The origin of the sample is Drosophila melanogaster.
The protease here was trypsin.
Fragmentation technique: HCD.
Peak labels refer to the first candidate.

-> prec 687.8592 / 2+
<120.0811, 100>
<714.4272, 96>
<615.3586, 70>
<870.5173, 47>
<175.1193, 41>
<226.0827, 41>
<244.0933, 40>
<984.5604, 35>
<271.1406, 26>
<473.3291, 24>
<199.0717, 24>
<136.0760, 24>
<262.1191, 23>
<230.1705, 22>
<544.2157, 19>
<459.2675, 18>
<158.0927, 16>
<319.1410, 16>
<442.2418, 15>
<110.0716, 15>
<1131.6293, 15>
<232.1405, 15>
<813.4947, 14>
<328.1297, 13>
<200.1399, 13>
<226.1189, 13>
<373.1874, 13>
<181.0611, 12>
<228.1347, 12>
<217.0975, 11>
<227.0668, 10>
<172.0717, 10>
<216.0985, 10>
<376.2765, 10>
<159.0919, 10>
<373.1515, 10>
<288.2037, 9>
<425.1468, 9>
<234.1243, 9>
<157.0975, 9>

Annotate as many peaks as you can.
immonium F (120.0811), int GV (157.0975), y1-17 (158.0927), int NG (172.0717), y1 (175.1193), int NL-28 (200.1399), a2 (216.0985), b2-18 (226.0827), b2-17 (227.0668), int NL (228.1347), y2 (232.1405), int NF-28 (234.1243), b2 (244.0933), int NF (262.1191), int NGV (271.1406), int FNG (319.1410), b3-18 (373.1515), y4-17 (442.2418), y4 (459.2675), b5-18 (544.2157), y6 (615.3586), y7 (714.4272), y8 (813.4947), y9 (870.5173), y10 (984.5604), y11 (1131.6293)

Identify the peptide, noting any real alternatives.
ENFNGVVGVNLGR, probability 0.99

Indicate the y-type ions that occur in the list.
y1, y2, y4, y6, y7, y8, y9, y10 and y11.